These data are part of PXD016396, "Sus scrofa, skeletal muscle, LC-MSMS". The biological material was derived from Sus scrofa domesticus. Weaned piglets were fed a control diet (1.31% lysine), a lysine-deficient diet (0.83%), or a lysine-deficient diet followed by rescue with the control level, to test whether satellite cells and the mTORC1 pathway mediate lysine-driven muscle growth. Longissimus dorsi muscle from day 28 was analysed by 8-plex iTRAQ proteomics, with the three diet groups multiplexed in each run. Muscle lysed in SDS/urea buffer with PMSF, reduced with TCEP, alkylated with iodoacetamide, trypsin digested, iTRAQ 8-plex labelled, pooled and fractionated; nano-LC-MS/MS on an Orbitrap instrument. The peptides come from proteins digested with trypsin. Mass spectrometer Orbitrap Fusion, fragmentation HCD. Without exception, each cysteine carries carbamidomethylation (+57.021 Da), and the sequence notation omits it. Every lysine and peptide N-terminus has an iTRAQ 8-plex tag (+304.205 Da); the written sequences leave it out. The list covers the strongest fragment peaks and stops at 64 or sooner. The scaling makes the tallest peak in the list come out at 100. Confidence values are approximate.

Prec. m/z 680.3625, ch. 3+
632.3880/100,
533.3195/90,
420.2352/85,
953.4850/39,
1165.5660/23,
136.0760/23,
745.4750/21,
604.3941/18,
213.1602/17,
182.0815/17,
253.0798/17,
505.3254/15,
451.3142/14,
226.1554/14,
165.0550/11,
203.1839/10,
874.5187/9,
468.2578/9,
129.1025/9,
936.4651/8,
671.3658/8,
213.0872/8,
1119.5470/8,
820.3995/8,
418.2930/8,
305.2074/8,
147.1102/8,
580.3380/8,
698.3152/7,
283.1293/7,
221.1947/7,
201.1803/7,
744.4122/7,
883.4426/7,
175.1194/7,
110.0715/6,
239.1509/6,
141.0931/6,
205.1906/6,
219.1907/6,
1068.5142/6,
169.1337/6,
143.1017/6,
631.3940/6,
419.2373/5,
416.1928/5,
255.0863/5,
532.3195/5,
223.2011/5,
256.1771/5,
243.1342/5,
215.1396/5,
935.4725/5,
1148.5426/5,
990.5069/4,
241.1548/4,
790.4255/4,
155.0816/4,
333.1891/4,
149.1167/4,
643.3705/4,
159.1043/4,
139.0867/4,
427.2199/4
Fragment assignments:
m/z 182.0815: y1
m/z 283.1293: y2
m/z 698.3152: y6
m/z 953.4850: y8
m/z 1068.5142: y9
m/z 1165.5660: y10
m/z 533.3195: b2
m/z 632.3880: b3
m/z 745.4750: b4
m/z 874.5187: b5
m/z 935.4725: y8-H2O
m/z 936.4651: y8-NH3
m/z 1148.5426: y10-NH3
m/z 505.3254: a2
m/z 604.3941: a3
m/z 155.0816: internal PG
m/z 213.0872: internal PD
m/z 213.1602: internal LV
m/z 215.1396: internal IE-CO
m/z 243.1342: internal IE
m/z 256.1771: internal VR
m/z 416.1928: internal PGFN
m/z 468.2578: internal PDVR
m/z 136.0760: imm. Y
Putative peptide: DLVIEPDVRPGFNTY 0.99
Modified residues: only the fixed ones | Intensity explained: 56% | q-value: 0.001 | Neutral mass: 2038.066 Da | Peptide ends: one end was not made by the enzyme | Stretches of unproven order: D1-L2, V8-R9, P10-N13